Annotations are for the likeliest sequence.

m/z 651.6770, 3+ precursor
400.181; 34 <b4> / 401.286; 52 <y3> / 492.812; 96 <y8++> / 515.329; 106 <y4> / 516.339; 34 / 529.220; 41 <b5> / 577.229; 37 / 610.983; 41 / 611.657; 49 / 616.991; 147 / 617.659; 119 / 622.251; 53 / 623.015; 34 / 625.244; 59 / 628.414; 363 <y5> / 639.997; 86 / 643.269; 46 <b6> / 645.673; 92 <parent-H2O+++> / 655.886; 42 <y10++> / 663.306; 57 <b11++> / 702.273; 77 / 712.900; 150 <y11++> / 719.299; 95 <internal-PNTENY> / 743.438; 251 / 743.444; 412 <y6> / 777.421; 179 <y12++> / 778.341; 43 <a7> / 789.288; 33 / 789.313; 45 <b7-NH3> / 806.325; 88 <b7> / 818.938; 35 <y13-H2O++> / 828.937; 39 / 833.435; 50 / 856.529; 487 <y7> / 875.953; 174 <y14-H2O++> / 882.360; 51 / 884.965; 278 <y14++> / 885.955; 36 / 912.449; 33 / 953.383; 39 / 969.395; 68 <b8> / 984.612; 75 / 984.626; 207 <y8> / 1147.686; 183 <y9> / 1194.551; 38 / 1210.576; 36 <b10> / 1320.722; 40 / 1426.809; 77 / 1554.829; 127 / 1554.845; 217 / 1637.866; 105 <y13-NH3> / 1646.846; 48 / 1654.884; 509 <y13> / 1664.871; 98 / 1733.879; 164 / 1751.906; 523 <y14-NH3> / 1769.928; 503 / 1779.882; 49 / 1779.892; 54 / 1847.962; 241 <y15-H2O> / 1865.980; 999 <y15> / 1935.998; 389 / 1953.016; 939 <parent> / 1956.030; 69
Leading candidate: SPNTENYYKLDLNLIR (prob. 0.99)
Modifications: none
Chemical formula: C87H137N23O28
Theoretical neutral mass: 1952.0003 Da
Explained intensity: 68%
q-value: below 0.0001
Source protein: T9SS C-terminal target domain-containing protein (D1632_17435, A0A3M7L7U5)
Residues: 30-45
Taxon: Chryseobacterium nematophagum

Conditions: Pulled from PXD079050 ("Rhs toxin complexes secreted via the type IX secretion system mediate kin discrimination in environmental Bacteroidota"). Sample: Chryseobacterium nematophagum. The study asks how Rhs toxin complexes (RtnA, RtnB, RtnC) of Chryseobacterium nematophagum are secreted and whether secretion depends on the type IX secretion system. Culture supernatant proteins (secretomes) from wild type and a T9SS mutant were compared by label-free proteomics, three replicates each. Sample details: material: culture supernatant (secreted proteins); genotype: wild type; time: overnight culture; extract: TCA precipitation. Enzyme used for proteolysis: trypsin. The experiment used timsTOF HT as its mass spectrometer.